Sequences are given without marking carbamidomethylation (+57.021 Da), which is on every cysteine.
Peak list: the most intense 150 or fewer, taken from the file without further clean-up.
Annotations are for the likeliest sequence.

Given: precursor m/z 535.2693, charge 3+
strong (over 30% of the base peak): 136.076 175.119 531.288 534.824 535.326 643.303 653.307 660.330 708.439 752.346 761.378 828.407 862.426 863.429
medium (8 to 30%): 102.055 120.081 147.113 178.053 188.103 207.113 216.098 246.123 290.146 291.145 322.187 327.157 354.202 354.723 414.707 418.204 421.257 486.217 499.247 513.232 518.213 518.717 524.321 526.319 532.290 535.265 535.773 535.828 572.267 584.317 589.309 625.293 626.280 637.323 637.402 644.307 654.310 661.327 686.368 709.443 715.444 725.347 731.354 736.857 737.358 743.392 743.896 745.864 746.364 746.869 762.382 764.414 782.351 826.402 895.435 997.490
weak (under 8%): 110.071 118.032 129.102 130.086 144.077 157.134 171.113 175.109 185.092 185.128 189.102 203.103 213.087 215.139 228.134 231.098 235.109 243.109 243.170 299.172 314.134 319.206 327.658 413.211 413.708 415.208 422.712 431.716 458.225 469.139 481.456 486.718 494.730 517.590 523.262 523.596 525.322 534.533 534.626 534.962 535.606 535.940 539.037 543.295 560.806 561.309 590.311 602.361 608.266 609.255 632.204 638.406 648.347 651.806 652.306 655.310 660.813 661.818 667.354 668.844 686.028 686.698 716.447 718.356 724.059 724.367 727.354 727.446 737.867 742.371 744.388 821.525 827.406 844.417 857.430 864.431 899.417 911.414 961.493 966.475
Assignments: 175.12 = y1 +R, 290.15 = y2 +D, 418.20 = y3 +Q, 531.29 = y4 +L, 660.33 = y5 +E, 761.38 = y6 +T, 862.43 = y7 +T, 431.72 = y7++, 961.49 = y8 +V, 216.10 = b2 +NT, 458.23 = b4 +EL, 572.27 = b5 +N, 643.30 = b6 +A, 742.37 = b7 +V, 844.42 = y7-H2O, 422.71 = y7-H2O++, 736.86 = y13-NH3++, 625.29 = b6-H2O, 626.28 = b6-NH3, 724.37 = b7-H2O, 725.35 = b7-NH3, 188.10 = a2, 535.27 = parent+++, 299.17 = int. LNA, 486.22 = int. ELQD, 102.06 = imm(E), 532.29 = y4 iso1, 644.31 = b6 iso1, 737.36 = y13-NH3++ iso1, 762.38 = y6 iso1, 863.43 = y7 iso1, 864.43 = y7 iso2
Possible identities: {"NTELNAVTTELQDR": "99%"}
Chemical formula: C65H110N20O27
Monoisotopic mass: 1602.7849 Da
Precursor mass error: +0.7 ppm
Bonds covered: 11 of 13
Protein match: Chromosome condensation protein dpy-27 (dpy-27, P48996)
Protein positions: 547-560
Protein's organism: Caenorhabditis elegans
Precursor neutral mass: 1602.786 Da
Specificity: one end was not made by the enzyme

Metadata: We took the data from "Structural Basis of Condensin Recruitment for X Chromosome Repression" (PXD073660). Sample origin: Caenorhabditis elegans. Recorded for this sample: treatment: BS3 cross-linking; dose: 0.5 mM BS3; extract: in-gel trypsin digest of cross-linked bands. The protein sample was treated with trypsin for digestion. Acquisition instrument: Orbitrap Ascend.